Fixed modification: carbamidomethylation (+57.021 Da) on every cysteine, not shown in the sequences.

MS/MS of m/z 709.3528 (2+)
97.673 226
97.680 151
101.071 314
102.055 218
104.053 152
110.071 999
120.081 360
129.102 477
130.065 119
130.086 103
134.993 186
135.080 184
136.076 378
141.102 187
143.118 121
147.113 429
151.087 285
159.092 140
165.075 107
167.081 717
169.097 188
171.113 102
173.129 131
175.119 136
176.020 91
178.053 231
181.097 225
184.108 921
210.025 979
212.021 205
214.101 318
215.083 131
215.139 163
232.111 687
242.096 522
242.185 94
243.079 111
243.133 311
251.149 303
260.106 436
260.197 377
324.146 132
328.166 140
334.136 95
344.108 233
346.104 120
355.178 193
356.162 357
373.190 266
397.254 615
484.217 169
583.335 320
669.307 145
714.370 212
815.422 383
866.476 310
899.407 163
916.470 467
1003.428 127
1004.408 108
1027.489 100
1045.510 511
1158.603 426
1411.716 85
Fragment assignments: 147.11 -> y1 +K, 260.20 -> y2 +L, 397.25 -> y3 +H, 583.34 -> y4 +W, 714.37 -> y5 +M, 815.42 -> y6 +T, 916.47 -> y7 +T, 1045.51 -> y8 +E, 1158.60 -> y9 +L, 260.11 -> b2 +QM, 373.19 -> b3 +L, 129.10 -> y1-H2O, 130.09 -> y1-NH3, 242.19 -> y2-H2O, 242.10 -> b2-H2O, 243.08 -> b2-NH3, 355.18 -> b3-H2O, 356.16 -> b3-NH3, 1003.43 -> b8-H2O, 101.07 -> a1, 232.11 -> a2, 215.14 -> internal-LE-CO, 243.13 -> internal-LE, 251.15 -> internal-HL, 324.15 -> internal-WH, 102.06 -> immonium E, 104.05 -> immonium M, 110.07 -> immonium H, 159.09 -> immonium W
Match: QMLETTMWHLK
Confidence: firm
Molecular formula: C63H100N16O17S2; Calculated mass: 1416.6894 Da; Precursor mass error: +1.2 ppm; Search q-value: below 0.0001; Protein: DUF4460 domain-containing protein (LtaPh_2619800, A0A640KJ79); Residues the ladder does not order: Q1-M2

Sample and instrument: Organisms in this study: Leishmania tarentolae and Trypanosoma cruzi cruzi. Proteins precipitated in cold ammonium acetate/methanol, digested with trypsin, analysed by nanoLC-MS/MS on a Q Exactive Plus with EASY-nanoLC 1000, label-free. The proteins were cleaved with trypsin. Fragmentation mode: HCD.